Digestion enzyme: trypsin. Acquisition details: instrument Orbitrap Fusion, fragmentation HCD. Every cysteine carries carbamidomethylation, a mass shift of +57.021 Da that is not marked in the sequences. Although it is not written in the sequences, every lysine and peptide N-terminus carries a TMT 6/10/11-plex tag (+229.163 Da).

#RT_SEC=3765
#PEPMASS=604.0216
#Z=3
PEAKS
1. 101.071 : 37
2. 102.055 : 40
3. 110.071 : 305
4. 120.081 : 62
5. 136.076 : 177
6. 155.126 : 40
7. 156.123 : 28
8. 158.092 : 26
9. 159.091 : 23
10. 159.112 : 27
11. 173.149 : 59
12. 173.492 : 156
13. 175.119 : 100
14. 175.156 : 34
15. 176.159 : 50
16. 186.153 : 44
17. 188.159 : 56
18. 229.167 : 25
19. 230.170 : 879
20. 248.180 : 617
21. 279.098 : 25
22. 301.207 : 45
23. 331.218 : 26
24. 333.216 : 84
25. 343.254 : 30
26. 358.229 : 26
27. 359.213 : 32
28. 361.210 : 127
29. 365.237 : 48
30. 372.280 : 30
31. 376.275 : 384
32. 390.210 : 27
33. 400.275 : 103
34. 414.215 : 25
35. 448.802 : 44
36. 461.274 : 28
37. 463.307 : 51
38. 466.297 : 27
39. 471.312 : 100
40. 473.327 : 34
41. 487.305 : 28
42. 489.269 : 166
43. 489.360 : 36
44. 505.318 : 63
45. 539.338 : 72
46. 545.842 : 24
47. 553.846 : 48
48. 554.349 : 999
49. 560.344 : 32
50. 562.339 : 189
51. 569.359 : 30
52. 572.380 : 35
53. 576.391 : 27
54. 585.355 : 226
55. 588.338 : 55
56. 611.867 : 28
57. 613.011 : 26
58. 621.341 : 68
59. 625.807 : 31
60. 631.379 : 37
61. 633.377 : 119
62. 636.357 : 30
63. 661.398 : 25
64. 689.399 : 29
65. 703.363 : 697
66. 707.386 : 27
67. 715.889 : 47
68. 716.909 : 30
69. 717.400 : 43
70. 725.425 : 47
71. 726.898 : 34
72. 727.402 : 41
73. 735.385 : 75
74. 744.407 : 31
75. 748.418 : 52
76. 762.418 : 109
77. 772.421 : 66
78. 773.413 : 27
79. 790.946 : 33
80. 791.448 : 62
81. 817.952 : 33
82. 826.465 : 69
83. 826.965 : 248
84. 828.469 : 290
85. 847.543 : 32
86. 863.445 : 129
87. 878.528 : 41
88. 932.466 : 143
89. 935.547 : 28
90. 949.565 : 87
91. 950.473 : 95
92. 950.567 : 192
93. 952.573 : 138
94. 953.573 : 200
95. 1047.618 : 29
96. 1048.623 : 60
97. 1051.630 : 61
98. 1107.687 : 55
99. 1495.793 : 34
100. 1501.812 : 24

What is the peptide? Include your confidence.
1. MQVDPNKYK [near certain]

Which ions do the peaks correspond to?
Q immonium 101.071, Y immonium 136.076, whole tag 230.170, a1 333.216, b1 361.210, y1 376.275, y3²⁺ 448.802, a2 461.274, b2 489.269, y2 539.338, y5²⁺ 554.349, a3 560.344, internal PNK 569.359, b3 588.338, y6²⁺ 611.867, b7²⁺ 636.357, y7²⁺ 661.398, b4 703.363, y8-NH3²⁺ 716.909, y8²⁺ 725.425, y5 1107.687